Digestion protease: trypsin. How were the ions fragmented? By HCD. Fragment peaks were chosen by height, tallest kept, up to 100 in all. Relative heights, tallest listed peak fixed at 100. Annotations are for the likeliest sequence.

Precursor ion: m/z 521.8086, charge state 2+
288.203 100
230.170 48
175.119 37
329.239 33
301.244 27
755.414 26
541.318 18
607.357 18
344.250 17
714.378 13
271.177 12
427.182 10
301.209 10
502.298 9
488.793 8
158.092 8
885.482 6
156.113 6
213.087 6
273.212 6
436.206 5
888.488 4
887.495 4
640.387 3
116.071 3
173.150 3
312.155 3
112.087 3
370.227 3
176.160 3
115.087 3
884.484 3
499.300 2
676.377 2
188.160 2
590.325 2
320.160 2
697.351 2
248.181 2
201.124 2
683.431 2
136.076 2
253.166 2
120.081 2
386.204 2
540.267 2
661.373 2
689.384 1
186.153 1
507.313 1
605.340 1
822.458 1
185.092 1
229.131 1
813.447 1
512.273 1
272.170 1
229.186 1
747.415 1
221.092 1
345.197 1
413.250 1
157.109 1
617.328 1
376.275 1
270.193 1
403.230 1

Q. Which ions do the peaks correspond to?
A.
mz,ion
175.119,y1
288.203,y2
403.230,y3
502.298,y4
617.328,y5
714.378,y6
329.239,b1
541.318,b3
640.387,b4
755.414,b5
157.109,y1-H2O
158.092,y1-NH3
270.193,y2-H2O
271.177,y2-NH3
386.204,y3-NH3
697.351,y6-NH3
301.244,a1
185.092,internal-PD-CO
213.087,internal-PD
312.155,internal-PDV
427.182,internal-PDVD
540.267,internal-PDVDI
112.087,immonium R-NH3
230.170,cleaved tag

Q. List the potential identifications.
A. [+229.1629]-VPDVDIR (99%)

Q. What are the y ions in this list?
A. y1, y2, y3, y4, y5 and y6.

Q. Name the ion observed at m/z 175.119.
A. What appears at m/z 175.119 is y1, namely the last residue (R), charge 1+.